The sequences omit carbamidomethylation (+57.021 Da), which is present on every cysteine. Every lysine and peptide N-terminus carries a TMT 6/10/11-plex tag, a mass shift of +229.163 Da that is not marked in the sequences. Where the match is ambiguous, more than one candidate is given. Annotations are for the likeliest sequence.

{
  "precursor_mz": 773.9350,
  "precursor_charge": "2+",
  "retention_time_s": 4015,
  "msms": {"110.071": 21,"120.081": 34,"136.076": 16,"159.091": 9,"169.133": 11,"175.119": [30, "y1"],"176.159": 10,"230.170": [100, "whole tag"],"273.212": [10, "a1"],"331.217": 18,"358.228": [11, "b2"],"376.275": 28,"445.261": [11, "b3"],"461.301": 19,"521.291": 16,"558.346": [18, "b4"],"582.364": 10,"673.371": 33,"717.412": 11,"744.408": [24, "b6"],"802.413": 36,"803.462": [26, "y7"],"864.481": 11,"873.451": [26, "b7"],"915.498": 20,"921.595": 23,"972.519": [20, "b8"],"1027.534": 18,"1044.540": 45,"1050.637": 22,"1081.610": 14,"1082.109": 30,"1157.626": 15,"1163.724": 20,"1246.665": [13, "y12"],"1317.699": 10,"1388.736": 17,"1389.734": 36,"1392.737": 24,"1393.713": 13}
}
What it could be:
* AGSIADEVLSSIR (prob. 99%)
Modifications: only the fixed ones; Elemental formula: C63[13C]4H116N17[15N]O23; Explained intensity: 33%; Bonds covered: 8 of 12; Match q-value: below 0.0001; Organism: Mus musculus; Residues whose order the peaks leave open: A5-D6, L9-I12
Apparently also in the isolation window: GAYPVFFNFTR, charge 2, m/z 774.41; its peaks: b3 521.291, b5 717.412, b6 864.481, y8 1027.534

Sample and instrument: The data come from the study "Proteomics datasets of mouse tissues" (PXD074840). Derived from Mus musculus. Sample conditions: strain: C57BL/6N; sex: male and female mixed in TMT set. Digestion enzyme: trypsin. Instrument: Orbitrap Exploris 240 (fragmentation by HCD).